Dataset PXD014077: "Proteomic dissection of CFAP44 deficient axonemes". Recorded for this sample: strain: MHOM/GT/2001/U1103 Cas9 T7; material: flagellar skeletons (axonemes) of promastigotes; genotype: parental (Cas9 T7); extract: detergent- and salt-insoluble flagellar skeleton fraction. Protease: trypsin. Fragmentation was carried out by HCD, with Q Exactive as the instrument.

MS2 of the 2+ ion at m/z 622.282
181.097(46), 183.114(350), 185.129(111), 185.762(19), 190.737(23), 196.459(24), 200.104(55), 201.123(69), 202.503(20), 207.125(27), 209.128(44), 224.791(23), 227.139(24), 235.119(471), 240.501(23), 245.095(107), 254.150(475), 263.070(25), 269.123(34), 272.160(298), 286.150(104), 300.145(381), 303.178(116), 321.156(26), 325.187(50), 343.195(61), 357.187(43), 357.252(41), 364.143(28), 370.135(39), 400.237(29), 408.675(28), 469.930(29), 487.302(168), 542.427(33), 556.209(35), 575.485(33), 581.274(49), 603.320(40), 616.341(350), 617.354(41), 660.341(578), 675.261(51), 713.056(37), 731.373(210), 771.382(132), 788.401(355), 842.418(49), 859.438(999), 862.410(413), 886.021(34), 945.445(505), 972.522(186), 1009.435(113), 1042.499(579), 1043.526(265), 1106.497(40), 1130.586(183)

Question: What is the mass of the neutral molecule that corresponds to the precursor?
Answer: Take the m/z, subtract 1.00728, multiply what remains by 2, and you get 1242.549 Da.

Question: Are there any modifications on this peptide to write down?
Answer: The answer is yes: oxidation on M3.

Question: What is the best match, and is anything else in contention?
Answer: HPM[+15.9949]MDELAQR
Probability correct: 0.98

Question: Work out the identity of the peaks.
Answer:
207.125 → a(2)
235.119 → b(2)
286.150 → y(2)-NH3
303.178 → y(2)
357.187 → y(3)-NH3
364.143 → b(3)-H2O
370.135 → b(6)-H2O++
487.302 → y(4)
616.341 → y(5)
731.373 → y(6)
862.410 → y(7)
945.445 → y(8)-CH4SO
1009.435 → y(8)
1042.499 → y(9)-CH4SO
1106.497 → y(9)
Apparently also in the isolation window: ISAIAQGSNVQR/2 at m/z 622.34, with b(2) 201.123, b(3) 272.160, y(5) 603.320, y(6) 660.341, y(7) 788.401, y(8) 859.438, y(9) 972.522, y(11) 1130.586